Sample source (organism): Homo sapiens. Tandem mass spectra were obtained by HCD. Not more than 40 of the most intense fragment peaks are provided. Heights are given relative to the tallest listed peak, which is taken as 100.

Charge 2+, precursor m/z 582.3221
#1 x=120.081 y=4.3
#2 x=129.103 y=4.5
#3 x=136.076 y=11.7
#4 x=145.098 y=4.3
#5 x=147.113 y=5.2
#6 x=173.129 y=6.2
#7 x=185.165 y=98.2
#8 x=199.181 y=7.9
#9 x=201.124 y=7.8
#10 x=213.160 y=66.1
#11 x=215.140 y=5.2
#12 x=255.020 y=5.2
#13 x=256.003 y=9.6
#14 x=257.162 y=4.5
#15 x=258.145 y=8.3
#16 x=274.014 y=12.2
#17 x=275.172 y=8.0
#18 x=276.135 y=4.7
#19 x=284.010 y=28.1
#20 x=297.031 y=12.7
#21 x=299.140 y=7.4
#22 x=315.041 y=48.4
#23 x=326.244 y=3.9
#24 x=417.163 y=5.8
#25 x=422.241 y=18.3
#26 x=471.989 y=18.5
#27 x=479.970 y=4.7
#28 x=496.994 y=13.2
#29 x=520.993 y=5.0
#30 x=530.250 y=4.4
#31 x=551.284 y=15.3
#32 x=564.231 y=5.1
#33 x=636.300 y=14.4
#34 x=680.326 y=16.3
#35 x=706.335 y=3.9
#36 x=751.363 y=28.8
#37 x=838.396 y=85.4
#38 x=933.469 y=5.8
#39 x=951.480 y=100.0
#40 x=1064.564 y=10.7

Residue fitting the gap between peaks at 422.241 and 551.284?
Difference 129.043, in line with glutamate (E) (residue mass 129.043).

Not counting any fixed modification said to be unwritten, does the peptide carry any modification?
No modification to report.

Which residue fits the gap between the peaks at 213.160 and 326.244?
The two peaks differ by 113.084; this matches leucine or isoleucine (L/I), residue mass 113.084.

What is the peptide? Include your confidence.
VLLSAEEFQK (0.99)

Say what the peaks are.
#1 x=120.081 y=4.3 [immonium F]
#2 x=129.103 y=4.5 [y1-H2O]
#3 x=136.076 y=11.7 [none]
#4 x=145.098 y=4.3 [none]
#5 x=147.113 y=5.2 [y1]
#6 x=173.129 y=6.2 [int LS-CO]
#7 x=185.165 y=98.2 [a2]
#8 x=199.181 y=7.9 [none]
#9 x=201.124 y=7.8 [int LS]
#10 x=213.160 y=66.1 [b2]
#11 x=215.140 y=5.2 [none]
#12 x=255.020 y=5.2 [none]
#13 x=256.003 y=9.6 [none]
#14 x=257.162 y=4.5 [y2-H2O]
#15 x=258.145 y=8.3 [y2-NH3]
#16 x=274.014 y=12.2 [none]
#17 x=275.172 y=8.0 [y2]
#18 x=276.135 y=4.7 [int FQ]
#19 x=284.010 y=28.1 [none]
#20 x=297.031 y=12.7 [none]
#21 x=299.140 y=7.4 [none]
#22 x=315.041 y=48.4 [none]
#23 x=326.244 y=3.9 [b3]
#24 x=417.163 y=5.8 [int SAEE]
#25 x=422.241 y=18.3 [y3]
#26 x=471.989 y=18.5 [none]
#27 x=479.970 y=4.7 [none]
#28 x=496.994 y=13.2 [none]
#29 x=520.993 y=5.0 [none]
#30 x=530.250 y=4.4 [none]
#31 x=551.284 y=15.3 [y4]
#32 x=564.231 y=5.1 [none]
#33 x=636.300 y=14.4 [none]
#34 x=680.326 y=16.3 [y5]
#35 x=706.335 y=3.9 [none]
#36 x=751.363 y=28.8 [y6]
#37 x=838.396 y=85.4 [y7]
#38 x=933.469 y=5.8 [y8-H2O]
#39 x=951.480 y=100.0 [y8]
#40 x=1064.564 y=10.7 [y9]

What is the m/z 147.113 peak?
The peak at m/z 147.113 is the ion y1, which here means the last residue (K), charge 1+.

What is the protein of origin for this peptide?
Two pore channel protein 2 (TPCN2, Q8NHX9), residues 389 to 398.

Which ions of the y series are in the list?
y1, y2, y3, y4, y5, y6, y7, y8 and y9.